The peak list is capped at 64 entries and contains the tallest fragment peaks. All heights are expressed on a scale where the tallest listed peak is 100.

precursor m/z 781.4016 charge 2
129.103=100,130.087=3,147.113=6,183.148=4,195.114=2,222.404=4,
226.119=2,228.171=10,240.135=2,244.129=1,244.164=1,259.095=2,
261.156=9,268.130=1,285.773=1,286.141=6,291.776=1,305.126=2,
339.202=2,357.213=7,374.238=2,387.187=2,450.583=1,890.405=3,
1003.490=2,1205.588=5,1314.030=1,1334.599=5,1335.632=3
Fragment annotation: 147.113 is y1, 261.156 is y2, 374.238 is y3, 890.405 is y7, 1003.490 is y8, 1205.588 is y10, 228.171 is b2, 357.213 is b3, 129.103 is y1-H2O, 130.087 is y1-NH3, 244.129 is y2-NH3, 339.202 is b3-H2O
Possible sequences:
- VKETTIEEEELNK [firm, 99%]
Modified residues: none; Precursor mass error: +0.2 ppm; Intensity explained: 78%; Cleavages seen: 7 of 12; Source protein: Histidine kinase/HSP90-like ATPase domain-containing protein (SMACR_04445, A0A8S8ZWW4); Protein positions: 259-271

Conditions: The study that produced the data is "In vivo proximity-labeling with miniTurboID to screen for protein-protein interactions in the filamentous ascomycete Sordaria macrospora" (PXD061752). This one is from Sordaria macrospora. Sample details: material: mycelium, biotin affinity-enriched proteins; medium: Biomalt maize medium. Protein cleavage by trypsin. The instrument in this experiment was Q Exactive HF. Processing: isotope clusters collapsed and converted to charge 1; other peaks left as measured.